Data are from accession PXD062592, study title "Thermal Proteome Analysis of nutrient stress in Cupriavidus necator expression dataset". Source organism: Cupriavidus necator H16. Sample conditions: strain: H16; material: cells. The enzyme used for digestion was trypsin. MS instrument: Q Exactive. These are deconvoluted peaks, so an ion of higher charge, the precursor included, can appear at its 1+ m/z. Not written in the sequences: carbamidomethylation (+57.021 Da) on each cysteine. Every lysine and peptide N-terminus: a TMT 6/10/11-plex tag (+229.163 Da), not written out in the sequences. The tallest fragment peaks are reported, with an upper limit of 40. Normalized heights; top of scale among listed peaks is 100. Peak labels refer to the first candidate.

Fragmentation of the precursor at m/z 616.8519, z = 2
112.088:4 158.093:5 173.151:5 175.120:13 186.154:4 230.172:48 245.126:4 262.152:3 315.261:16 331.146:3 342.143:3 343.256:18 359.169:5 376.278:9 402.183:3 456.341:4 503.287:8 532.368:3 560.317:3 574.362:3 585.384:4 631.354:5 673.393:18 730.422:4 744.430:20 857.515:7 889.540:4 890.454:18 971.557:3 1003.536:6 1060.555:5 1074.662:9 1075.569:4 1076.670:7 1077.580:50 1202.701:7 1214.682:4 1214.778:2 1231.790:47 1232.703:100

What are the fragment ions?
  112.09 immonium R-NH3
  158.09 y1-NH3+
  175.12 y1+
  230.17 tag ion
  245.13 y2-NH3+
  262.15 y2+
  315.26 a1+
  331.15 int(CVA)
  343.26 b1+
  359.17 y3-NH3+
  402.18 int(CVAA)
  503.29 b2+
  560.32 y5+
  574.36 a3+
  631.35 y6+
  673.39 b4+
  730.42 y7+
  744.43 b5+
  857.52 b6+
  890.45 y8+
  971.56 b7+
  1232.70 parent+

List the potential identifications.
ICVAALNSR
Reliability: confident

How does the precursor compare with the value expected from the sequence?
Referenced to the computed m/z of 616.8528, the error is -1.4 ppm.

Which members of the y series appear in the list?
y1, y2, y5, y6, y7 and y8.

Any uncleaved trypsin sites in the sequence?
There are none.